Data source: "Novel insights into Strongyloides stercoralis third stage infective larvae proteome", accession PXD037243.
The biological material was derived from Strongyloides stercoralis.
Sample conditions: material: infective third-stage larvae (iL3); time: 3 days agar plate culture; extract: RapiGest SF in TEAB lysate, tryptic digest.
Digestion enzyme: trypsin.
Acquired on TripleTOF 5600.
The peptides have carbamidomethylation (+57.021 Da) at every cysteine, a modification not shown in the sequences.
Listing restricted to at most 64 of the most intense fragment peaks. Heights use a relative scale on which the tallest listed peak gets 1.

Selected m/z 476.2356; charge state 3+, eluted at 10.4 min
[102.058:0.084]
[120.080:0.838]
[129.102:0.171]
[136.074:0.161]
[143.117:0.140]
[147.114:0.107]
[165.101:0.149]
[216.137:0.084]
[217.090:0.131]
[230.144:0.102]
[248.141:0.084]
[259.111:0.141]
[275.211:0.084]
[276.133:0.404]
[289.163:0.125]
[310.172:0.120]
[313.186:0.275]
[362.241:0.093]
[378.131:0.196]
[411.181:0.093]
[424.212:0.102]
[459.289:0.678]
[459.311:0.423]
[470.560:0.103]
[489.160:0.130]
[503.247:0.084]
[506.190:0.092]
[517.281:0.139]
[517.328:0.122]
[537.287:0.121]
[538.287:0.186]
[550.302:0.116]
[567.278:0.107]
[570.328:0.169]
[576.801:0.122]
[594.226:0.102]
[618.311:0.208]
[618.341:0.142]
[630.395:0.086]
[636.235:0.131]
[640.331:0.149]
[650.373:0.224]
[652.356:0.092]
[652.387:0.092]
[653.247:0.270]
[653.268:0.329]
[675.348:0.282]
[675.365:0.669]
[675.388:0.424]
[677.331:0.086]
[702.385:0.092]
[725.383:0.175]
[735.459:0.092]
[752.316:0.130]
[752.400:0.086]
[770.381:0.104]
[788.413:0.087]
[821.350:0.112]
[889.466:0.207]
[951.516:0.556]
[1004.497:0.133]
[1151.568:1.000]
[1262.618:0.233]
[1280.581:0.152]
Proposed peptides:
1) FQFDDVSEPSKK - secure
Mods: none; Elemental formula: C64H95N15O22; Calculated mass: 1425.6776 Da; Error: +5.2 ppm; Matched intensity: 50%; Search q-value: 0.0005; Order not fixed by the main ion series: F1-Q2, S7-E8
Annotation: imm F at 120.08 | y1-H2O at 129.10 | y1 at 147.11 | a2 at 248.14 | b2-NH3 at 259.11 | y2 at 275.21 | b2 at 276.13 | int PSK at 313.19 | y3 at 362.24 | int FDD at 378.13 | y4 at 459.29 | parent-NH3^3+ at 470.56 | int QFDD at 506.19 | y10-H2O^2+ at 567.28 | y5-H2O at 570.33 | b5-NH3 at 636.24 | b5 at 653.25 | y6 at 675.37 | b6 at 752.32 | b7-H2O at 821.35 | y8 at 889.47 | y9 at 1004.50 | y10 at 1151.57 | b11 at 1280.58